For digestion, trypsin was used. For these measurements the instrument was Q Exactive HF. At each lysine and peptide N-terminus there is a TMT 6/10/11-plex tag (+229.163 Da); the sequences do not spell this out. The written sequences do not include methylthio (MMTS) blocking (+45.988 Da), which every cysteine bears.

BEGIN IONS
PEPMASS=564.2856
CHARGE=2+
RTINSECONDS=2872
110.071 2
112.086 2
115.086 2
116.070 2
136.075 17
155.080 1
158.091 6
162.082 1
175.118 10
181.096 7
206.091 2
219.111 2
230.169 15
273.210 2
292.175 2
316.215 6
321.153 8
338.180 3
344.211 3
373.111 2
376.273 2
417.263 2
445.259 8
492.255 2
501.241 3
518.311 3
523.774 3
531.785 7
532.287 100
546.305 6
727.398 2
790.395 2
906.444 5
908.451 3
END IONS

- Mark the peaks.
  175.118 y1 +R
338.180 y2 +Y
344.211 b1 +N
445.259 b2 +T
546.305 b3 +T
790.395 b5 +PM(+15.99)
158.091 y1-NH3
321.153 y2-NH3
316.215 a1
417.263 a2
518.311 a3
532.287 precursor-CH4SO++
112.086 Imm-R-NH3
136.075 Imm-Y
230.169 cleaved tag

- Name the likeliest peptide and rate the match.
  #1 NTTPM(+15.99)YR, secure, 99%